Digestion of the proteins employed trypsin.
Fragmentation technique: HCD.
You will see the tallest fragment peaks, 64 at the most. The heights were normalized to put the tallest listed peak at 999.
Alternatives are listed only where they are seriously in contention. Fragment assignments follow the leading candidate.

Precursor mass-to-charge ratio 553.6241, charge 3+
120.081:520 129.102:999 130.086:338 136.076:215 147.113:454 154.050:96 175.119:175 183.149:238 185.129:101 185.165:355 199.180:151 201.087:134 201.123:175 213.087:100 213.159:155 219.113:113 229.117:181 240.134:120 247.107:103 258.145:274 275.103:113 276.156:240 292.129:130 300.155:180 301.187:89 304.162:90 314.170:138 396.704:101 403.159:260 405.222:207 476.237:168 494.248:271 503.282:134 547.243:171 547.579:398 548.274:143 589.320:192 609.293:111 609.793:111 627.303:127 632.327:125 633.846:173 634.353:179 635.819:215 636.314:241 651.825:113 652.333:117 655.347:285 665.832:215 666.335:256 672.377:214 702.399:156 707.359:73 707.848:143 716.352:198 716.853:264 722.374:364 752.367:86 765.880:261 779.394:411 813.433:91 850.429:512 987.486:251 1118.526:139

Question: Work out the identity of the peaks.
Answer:
mz,ion
120.081,immonium F
129.102,y1-H2O
130.086,y1-NH3
147.113,y1
185.129,int. AI
201.087,int. EA
201.123,int. VE-CO
219.113,int. AF
229.117,int. VE
258.145,y2-H2O
276.156,y2
300.155,int. VEA
314.170,int. EAI
396.704,b7-NH3^2
405.222,b7^2
494.248,y8^2
503.282,y4
627.303,b11-NH3^2
632.327,y5
635.819,b11^2
651.825,y11^2
652.333,y11^2 13C
655.347,b6-NH3
672.377,b6
707.848,y12-NH3^2
716.352,y12^2
716.853,y12^2 13C
765.880,y13^2
779.394,y6
850.429,y7
987.486,y8
1118.526,y9

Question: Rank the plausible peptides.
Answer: KVEAIMHAFENLEK
Estimated confidence: very strong, 99%